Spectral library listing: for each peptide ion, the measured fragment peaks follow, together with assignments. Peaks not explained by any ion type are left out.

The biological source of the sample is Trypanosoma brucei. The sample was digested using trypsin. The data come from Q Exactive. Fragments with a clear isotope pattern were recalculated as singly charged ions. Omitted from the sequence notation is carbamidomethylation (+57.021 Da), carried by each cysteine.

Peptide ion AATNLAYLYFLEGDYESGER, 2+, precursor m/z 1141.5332
{102.056, 4} immonium E
{120.081, 11} immonium F
{136.076, 22} immonium Y
{143.082, 5} b2
{175.119, 25} y1
{198.089, 4} int TN-H2O
{200.140, 4} int NL-CO
{215.139, 3} int LE-CO
{216.098, 19} int TN
{226.118, 3} b3-H2O
{228.135, 17} int NL
{243.134, 5} int LE
{287.134, 6} y2-NH3
{299.173, 19} int NLA
{329.184, 10} int TNL
{340.162, 7} b4-H2O
{348.192, 5} int LAY
{358.173, 9} b4
{361.185, 4} y3
{400.221, 8} int ATNL
{443.264, 5} a5
{448.216, 27} y4
{453.249, 5} b5-H2O
{454.232, 21} b5-NH3
{471.257, 33} b5
{524.283, 11} b6-H2O
{525.268, 20} b6-NH3
{542.292, 12} b6
{577.258, 7} y5
{688.336, 19} b7-NH3
{705.356, 12} b7
{740.324, 52} y6
{801.412, 5} b8-NH3
{912.371, 74} y8
{981.504, 4} b9
{1041.414, 52} y9
{1111.552, 3} b10-NH3
{1154.503, 51} y10
{1301.567, 64} y11
{1464.632, 100} y12
{1577.721, 46} y13
{1740.768, 24} y14
Estimated confidence: very high

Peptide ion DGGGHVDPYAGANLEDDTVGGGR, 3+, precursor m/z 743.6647
{101.071, 11} int AG-CO
{102.056, 10} immonium E
{110.072, 15} immonium H
{129.066, 11} int AG
{136.076, 42} immonium Y
{175.119, 24} y1
{183.113, 7} int TV-H2O
{186.088, 10} int AN
{200.139, 13} int NL-CO
{201.123, 9} int TV
{215.139, 8} int LE-CO
{228.134, 15} int NL
{232.141, 10} y2
{243.109, 13} int GAN
{243.133, 5} int LE
{262.119, 100} b6²⁺
{289.162, 7} y3
{299.172, 4} int ANL
{346.183, 34} y4
{356.194, 3} int GANL
{424.157, 8} b5
{445.253, 14} y5
{449.691, 3} b9²⁺
{485.208, 9} b10²⁺
{523.221, 16} b6
{546.300, 22} y6
{638.251, 35} b7
{661.328, 26} y7
{735.310, 9} b8
{776.351, 58} y8
{887.384, 11} y9-H2O
{898.372, 28} b9
{905.397, 77} y9
{969.407, 20} b10
{1018.474, 13} y10
{1026.429, 30} b11
{1097.470, 10} b12
{1132.519, 12} y11
{1211.498, 6} b13
{1324.585, 7} b14
Estimated confidence: very high

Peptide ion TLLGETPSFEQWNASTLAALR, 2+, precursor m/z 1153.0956
{101.071, 16} immonium Q
{120.081, 40} immonium F
{171.114, 9} int LG
{175.119, 42} y1
{187.145, 79} a2
{199.181, 7} int LL-CO
{215.139, 81} b2
{227.175, 20} int LL
{231.097, 7} int ET
{270.108, 8} int GET-H2O
{288.120, 14} int GET
{300.156, 11} int LGE
{359.242, 30} y3
{401.204, 20} int LGET
{430.278, 19} y4
{461.201, 7} int PSFE
{496.278, 10} b5-H2O
{514.291, 12} b5
{597.322, 10} b6-H2O
{731.438, 36} y7
{802.482, 19} y8
{837.407, 17} y15-NH3²⁺
{896.457, 12} y16²⁺
{916.516, 60} y9
{1102.598, 77} y10
{1230.645, 32} y11
{1359.687, 16} y12
{1690.864, 100} y15
Estimated confidence: very high